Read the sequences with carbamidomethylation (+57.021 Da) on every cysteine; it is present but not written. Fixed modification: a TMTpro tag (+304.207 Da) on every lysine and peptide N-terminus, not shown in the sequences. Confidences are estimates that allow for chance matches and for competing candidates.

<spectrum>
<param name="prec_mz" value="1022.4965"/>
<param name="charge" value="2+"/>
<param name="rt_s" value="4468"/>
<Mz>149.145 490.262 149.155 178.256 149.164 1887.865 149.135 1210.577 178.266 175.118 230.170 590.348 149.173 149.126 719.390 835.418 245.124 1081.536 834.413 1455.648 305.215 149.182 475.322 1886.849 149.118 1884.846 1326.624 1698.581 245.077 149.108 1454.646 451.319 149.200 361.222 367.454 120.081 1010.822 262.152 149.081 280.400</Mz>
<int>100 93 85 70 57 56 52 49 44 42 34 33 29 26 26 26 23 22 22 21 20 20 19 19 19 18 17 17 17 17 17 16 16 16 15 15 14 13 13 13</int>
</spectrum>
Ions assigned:
175.118,y(1)
262.152,y(2)
361.222,y(3)
490.262,y(4)
1081.536,y(9)
1210.577,y(10)
1454.646,y(12)
475.322,b(2)
590.348,b(3)
719.390,b(4)
834.413,b(5)
1326.624,b(9)
245.124,y(2)-NH3
120.081,imm F
305.215,intact tag
1455.648,y(12) isotope
Peptide candidates:
#1 GLDEDETN(deam)FLDEVSR [leaning, 65%]
#2 another sequence or form [doubtful, 35%]
Neutral mass: 2042.978 Da

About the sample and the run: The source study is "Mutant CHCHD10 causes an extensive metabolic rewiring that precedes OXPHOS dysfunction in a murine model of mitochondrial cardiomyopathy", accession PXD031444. Species of origin: Mus musculus. Recorded for this sample: material: heart. The digestion used trypsin. Instrument: Orbitrap Fusion Lumos, HCD.